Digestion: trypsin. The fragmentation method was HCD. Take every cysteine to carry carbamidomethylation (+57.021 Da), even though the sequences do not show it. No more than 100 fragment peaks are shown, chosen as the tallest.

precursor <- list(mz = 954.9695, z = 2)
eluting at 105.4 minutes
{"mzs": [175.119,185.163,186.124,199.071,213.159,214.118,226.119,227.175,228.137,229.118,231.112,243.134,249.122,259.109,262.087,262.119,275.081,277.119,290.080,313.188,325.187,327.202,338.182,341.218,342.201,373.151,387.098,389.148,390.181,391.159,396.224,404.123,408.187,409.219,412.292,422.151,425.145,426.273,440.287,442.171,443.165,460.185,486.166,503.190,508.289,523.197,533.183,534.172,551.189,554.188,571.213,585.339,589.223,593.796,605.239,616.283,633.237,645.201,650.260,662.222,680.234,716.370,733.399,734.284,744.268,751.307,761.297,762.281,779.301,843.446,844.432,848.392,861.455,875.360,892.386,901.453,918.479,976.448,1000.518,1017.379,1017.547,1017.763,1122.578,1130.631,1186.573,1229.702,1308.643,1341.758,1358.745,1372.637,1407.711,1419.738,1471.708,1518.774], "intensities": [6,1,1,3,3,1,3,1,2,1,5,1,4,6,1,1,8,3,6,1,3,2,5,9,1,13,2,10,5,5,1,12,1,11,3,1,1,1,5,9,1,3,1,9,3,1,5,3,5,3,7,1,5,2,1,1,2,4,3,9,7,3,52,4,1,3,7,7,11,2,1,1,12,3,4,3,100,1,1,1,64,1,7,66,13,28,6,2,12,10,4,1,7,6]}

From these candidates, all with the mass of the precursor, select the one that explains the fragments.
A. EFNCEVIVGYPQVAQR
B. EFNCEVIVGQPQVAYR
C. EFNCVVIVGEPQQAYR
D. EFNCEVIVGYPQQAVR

B, EFNCEVIVGQPQVAYR. b and y ions matched to peaks: 14 for A, 18 for B, 10 for C and 14 for D.

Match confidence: confident, 99%
Matched peaks: 175.119 = y(1) | 185.163 = internal VI-28 | 213.159 = internal VI | 226.119 = internal QP | 229.118 = internal EV | 249.122 = a(2) | 259.109 = b(2)-18 | 262.087 = internal CE-28 | 262.119 = internal FN | 275.081 = internal NC | 277.119 = b(2) | 290.080 = internal CE | 325.187 = internal PQV | 338.182 = y(2) | 342.201 = internal EVI | 373.151 = b(3)-18 | 389.148 = internal CEV | 391.159 = b(3) | 396.224 = internal PQVA | 404.123 = internal NCE | 409.219 = y(3) | 422.151 = internal FNC | 503.190 = internal NCEV | 508.289 = y(4) | 523.197 = a(4) | 533.183 = b(4)-18 | 551.189 = b(4) | 662.222 = b(5)-18 | 680.234 = b(5) | 716.370 = y(6)-17 | 733.399 = y(6) | 751.307 = a(6) | 761.297 = b(6)-18 | 762.281 = b(6)-17 | 779.301 = b(6) | 844.432 = y(7)-17 | 861.455 = y(7) | 875.360 = b(7)-17 | 892.386 = b(7) | 901.453 = y(8)-17 | 918.479 = y(8) | 1000.518 = y(9)-17 | 1017.547 = y(9) | 1130.631 = y(10) | 1229.702 = y(11) | 1358.745 = y(12) | 1518.774 = y(13)